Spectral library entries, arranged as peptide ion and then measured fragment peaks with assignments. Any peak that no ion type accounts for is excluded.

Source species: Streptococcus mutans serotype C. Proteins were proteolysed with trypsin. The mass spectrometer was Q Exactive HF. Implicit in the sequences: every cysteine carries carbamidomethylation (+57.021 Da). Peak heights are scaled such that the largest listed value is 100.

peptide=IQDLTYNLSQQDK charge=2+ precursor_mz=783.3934
130.087/5 [y_1-NH3]
136.076/8 [Y immonium]
201.124/6 [internal-LS]
216.099/6 [internal-SQ]
225.123/31 [b_2-NH3]
242.150/52 [b_2]
244.092/40 [internal-QD]
262.139/9 [y_2]
312.157/7 [internal-DLT-H2O]
330.167/7 [internal-DLT]
340.149/9 [b_3-NH3]
357.177/100 [b_3]
372.188/9 [y_3-H2O]
373.173/6 [y_3-NH3]
379.160/5 [internal-TYN]
390.197/17 [y_3]
500.249/5 [y_4-H2O]
501.235/6 [y_4-NH3]
518.259/15 [y_4]
605.289/77 [y_5]
718.372/36 [y_6]
815.383/5 [y_7-NH3]
832.417/63 [y_7]
995.476/63 [y_8]
1096.526/73 [y_9]
1209.596/22 [y_10]
1307.604/9 [y_11-NH3]
1324.641/83 [y_11]
Est. probability: 99%

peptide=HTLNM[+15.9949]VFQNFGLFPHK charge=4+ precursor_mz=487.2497
147.113/90 [y_1]
239.114/33 [b_2]
266.159/18 [y_2-H2O]
284.171/35 [y_2]
352.199/25 [b_3]
381.223/81 [y_3]
466.241/100 [b_4]
613.275/32 [b_5]
698.394/29 [y_6]
845.455/24 [y_7]
959.504/21 [y_8]
Est. probability: 99%

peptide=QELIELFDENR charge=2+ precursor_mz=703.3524
101.071/12 [a_1]
102.056/5 [E immonium]
120.081/22 [F immonium]
175.119/19 [y_1]
199.180/14 [internal-LI-CO]
215.138/6 [internal-EL-CO]
227.176/5 [internal-LI]
230.113/29 [a_2]
240.098/41 [b_2-H2O]
241.081/14 [b_2-NH3]
243.132/21 [internal-EL]
258.108/46 [b_2]
272.135/12 [y_2-NH3]
289.161/34 [y_2]
353.181/40 [b_3-H2O]
354.164/27 [b_3-NH3]
356.218/5 [internal-ELI]
371.192/33 [b_3]
418.203/35 [y_3]
466.265/5 [b_4-H2O]
467.254/12 [b_4-NH3]
533.233/24 [y_4]
595.306/16 [b_5-H2O]
596.297/6 [b_5-NH3]
663.269/4 [y_5-NH3]
680.298/52 [y_5]
694.344/18 [parent-H2O++]
793.384/66 [y_6]
904.412/18 [y_7-H2O]
922.426/100 [y_7]
1035.514/60 [y_8]
1148.601/47 [y_9]
Est. probability: 99%